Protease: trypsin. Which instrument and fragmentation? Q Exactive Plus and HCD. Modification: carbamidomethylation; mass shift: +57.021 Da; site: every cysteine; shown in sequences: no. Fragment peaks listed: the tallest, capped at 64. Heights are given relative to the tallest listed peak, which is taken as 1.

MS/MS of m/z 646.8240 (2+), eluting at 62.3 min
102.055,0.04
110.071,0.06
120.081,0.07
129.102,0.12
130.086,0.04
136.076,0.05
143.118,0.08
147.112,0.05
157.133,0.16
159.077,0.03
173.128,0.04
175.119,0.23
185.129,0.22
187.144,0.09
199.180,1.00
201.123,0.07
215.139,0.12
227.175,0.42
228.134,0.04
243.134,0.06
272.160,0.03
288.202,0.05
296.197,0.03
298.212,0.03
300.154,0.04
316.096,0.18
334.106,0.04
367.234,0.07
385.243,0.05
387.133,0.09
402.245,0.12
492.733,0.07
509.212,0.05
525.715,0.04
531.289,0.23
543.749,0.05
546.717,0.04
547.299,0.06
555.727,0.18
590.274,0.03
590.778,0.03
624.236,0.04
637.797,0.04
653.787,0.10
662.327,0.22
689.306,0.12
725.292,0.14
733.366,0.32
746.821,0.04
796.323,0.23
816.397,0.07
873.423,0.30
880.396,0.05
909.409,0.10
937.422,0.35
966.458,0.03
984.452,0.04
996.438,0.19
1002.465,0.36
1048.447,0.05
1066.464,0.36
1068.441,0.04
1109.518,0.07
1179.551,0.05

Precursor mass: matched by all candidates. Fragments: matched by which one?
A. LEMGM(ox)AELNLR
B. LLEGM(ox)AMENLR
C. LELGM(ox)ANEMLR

Option B.

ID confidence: 90%
Peak labels:
ion	m/z
y1 +R	175.119
y2 +L	288.202
y3 +N	402.245
y4 +E	531.289
y5 +M	662.327
y6 +A	733.366
y7 +M(ox)	880.396
y8 +G	937.422
y9 +E	1066.464
y10 +L	1179.551
y10 2+	590.274
b2 +LL	227.175
y7-CH4SO	816.397
y8-CH4SO	873.423
y9-CH4SO	1002.465
y9-H2O	1048.447
a2	199.180
int. LE-CO	215.139
int. NL	228.134
int. LE	243.134
int. LEG	300.154
int. EGM(ox)-H2O	316.096
int. EGM(ox)	334.106
imm(E)	102.055
y10 2+ 13C	590.778